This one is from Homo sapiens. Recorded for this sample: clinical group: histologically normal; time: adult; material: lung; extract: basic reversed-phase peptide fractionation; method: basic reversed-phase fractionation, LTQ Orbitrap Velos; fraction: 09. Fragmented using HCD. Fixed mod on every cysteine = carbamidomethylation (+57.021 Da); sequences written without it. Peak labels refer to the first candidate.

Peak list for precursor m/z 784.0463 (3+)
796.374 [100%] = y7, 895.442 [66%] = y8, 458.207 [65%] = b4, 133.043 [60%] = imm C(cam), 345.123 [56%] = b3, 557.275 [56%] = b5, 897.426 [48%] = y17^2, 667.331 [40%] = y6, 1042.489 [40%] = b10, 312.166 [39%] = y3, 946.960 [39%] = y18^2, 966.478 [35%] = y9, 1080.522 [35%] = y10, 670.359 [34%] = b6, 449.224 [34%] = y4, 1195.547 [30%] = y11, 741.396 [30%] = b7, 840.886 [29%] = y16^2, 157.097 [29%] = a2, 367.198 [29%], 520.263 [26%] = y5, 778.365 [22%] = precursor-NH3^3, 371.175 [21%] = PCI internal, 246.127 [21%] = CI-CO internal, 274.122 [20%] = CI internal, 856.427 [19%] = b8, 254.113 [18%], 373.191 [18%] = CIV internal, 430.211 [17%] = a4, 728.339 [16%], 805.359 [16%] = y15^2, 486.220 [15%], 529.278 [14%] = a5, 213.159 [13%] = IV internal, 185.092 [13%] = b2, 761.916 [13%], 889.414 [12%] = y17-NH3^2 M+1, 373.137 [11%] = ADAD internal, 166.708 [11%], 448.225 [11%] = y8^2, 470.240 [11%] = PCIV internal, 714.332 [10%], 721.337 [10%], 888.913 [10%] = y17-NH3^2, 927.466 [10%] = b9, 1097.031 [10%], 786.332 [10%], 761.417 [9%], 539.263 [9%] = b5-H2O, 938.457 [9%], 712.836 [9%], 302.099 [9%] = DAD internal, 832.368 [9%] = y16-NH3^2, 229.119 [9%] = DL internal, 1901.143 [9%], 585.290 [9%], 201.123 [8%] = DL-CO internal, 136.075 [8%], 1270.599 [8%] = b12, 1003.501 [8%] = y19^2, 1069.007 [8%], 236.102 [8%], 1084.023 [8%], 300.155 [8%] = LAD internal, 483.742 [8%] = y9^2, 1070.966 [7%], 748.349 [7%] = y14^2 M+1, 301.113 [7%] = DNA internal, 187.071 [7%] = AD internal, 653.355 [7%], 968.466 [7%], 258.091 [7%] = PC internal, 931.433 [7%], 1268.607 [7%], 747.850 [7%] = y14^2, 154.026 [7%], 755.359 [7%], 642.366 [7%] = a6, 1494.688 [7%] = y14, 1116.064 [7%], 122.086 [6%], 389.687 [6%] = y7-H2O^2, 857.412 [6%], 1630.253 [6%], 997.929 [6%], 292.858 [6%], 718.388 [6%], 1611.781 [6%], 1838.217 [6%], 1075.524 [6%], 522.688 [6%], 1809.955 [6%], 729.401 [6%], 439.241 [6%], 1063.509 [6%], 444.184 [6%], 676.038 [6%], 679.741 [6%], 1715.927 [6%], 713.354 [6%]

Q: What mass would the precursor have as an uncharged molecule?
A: 2349.117 Da, calculated as (m/z − 1.00728) × 3.

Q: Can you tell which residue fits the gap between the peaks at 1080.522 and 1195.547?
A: With a residue mass of 115.027, aspartate (D) matches the gap of 115.025.

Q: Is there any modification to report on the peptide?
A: Modifications to report: none.

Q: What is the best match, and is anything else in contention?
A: {"SPCIVLADADLDNAVEFAHHGV": "98%"}